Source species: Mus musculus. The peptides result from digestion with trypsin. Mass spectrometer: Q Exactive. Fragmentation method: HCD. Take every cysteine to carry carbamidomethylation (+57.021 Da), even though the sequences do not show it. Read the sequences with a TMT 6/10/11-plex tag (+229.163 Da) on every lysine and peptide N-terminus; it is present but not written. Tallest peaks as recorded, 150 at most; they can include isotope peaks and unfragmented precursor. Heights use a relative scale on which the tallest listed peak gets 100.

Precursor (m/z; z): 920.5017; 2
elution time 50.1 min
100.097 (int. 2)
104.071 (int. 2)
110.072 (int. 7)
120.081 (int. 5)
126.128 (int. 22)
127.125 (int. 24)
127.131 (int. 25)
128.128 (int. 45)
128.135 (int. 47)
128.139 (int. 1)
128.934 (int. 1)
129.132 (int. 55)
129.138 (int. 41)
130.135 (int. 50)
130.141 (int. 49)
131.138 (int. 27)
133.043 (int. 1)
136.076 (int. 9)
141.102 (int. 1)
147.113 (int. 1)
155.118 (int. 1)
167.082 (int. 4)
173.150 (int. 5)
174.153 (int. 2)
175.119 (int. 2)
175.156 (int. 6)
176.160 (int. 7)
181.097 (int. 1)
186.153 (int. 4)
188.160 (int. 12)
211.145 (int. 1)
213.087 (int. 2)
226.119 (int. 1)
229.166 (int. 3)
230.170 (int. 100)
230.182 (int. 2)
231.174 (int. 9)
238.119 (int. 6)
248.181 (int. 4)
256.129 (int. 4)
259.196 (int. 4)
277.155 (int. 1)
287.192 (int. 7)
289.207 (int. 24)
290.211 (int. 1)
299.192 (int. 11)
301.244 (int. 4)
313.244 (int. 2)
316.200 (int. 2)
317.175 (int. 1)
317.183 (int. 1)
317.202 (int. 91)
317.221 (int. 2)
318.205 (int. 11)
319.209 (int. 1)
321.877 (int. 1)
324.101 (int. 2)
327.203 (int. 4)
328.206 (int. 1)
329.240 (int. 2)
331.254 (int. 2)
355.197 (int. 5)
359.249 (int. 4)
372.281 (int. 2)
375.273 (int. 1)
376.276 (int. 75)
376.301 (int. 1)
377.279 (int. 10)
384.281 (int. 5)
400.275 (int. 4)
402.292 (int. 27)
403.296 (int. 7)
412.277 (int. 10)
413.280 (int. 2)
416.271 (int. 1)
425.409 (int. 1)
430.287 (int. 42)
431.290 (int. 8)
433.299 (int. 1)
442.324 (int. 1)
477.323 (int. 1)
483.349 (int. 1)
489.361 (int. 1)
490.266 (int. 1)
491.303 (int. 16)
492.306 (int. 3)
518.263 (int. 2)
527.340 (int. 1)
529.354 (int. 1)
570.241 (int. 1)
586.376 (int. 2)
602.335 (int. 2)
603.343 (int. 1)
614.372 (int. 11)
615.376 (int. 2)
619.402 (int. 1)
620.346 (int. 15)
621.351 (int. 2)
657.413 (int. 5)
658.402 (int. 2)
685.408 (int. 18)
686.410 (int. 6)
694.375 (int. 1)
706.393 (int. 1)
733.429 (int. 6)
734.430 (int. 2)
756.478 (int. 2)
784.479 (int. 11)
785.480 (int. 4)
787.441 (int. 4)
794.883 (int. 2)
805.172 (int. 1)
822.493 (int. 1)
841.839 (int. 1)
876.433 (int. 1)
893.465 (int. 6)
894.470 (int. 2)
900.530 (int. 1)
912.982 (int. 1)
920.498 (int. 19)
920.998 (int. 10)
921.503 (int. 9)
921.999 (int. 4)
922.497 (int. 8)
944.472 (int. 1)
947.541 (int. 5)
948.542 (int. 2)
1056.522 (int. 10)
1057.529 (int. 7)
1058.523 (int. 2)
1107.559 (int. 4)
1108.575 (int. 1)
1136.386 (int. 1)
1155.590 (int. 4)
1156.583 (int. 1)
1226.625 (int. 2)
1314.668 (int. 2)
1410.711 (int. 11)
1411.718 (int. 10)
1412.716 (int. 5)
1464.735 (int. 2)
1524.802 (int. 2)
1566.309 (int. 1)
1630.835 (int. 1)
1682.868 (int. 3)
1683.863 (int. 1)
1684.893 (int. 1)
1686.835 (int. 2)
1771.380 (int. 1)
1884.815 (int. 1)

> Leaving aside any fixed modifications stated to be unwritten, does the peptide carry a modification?
Negative.

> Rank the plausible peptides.
SLPSAVYCIEDK
Est. probability: 0.99
Close rivals: none

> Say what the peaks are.
y1 376.28, y2 491.30, y3 620.35, y4 733.43, y5 893.47, y6 1056.52, y7 1155.59, y8 1226.63, y10 1410.71, b1 317.20, b2 430.29, b3 527.34, b4 614.37, b5 685.41, b6 784.48, b7 947.54, b11 1464.74, y1-NH3 359.25, y3-H2O 602.34, y5-NH3 876.43, b2-H2O 412.28, a1 289.21, a2 402.29, a4 586.38, a5 657.41, a6 756.48, precursor 2+ 920.50, LP internal 211.15, PSA-H2O internal 238.12, PSA internal 256.13, YC internal 324.10, PSAV internal 355.20, PSAVY internal 518.26, imm C(cam) 133.04, imm Y 136.08, whole tag 230.17, reporter 126.13, reporter 127.13, reporter 127.13, reporter 128.13, reporter 128.14, reporter 128.14, reporter 129.13, reporter 129.14, reporter 130.14, reporter 130.14, reporter 131.14, whole tag M+1 231.17, a1 M+1 290.21, b1 M+1 318.21, b1 M+2 319.21, y1 M+1 377.28, a2 M+1 403.30, b2-H2O M+1 413.28, b2 M+1 431.29, y2 M+1 492.31, y3-H2O M+1 603.34, b4 M+1 615.38, y3 M+1 621.35, b5 M+1 686.41, y4 M+1 734.43, b6 M+1 785.48, y5 M+1 894.47, precursor 2+ M+1 921.00, precursor 2+ M+2 921.50, precursor 2+ M+3 922.00, b7 M+1 948.54, y6 M+1 1057.53, y6 M+2 1058.52, y10 M+1 1411.72, y10 M+2 1412.72